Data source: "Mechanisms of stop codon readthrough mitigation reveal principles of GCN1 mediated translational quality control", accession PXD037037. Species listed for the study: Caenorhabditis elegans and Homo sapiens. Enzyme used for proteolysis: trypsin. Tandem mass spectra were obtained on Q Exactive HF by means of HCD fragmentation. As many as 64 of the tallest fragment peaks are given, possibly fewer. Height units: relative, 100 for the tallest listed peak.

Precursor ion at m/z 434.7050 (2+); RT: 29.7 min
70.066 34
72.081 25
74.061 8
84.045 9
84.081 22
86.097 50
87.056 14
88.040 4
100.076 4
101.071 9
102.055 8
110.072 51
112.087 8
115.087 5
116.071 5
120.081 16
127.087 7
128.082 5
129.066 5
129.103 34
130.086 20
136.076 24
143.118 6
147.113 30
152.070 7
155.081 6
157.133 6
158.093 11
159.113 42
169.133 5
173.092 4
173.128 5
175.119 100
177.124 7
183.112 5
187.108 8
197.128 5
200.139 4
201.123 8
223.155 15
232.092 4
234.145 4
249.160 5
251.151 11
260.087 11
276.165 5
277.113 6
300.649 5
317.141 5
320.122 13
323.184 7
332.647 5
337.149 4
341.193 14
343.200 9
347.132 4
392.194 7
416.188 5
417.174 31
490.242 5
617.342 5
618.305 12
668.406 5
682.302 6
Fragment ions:
175.119 y(1)
276.165 y(2)
682.302 y(5)
187.108 b(2)
158.093 y(1)-NH3
490.242 y(4)-CH4SO
618.305 y(5)-CH4SO
332.647 y(5)-H2O^2+
159.113 a(2)
72.081 immonium V
74.061 immonium T
84.045 immonium Q-NH3
101.071 immonium Q
112.087 immonium R-NH3
Match: SVQM[Oxidation]MTR, probability 70%; or SVQMM[Oxidation]TR, probability 20%
Positional isomers that this scan does not fully resolve.
Species: Caenorhabditis elegans
Measured neutral mass: 867.395 Da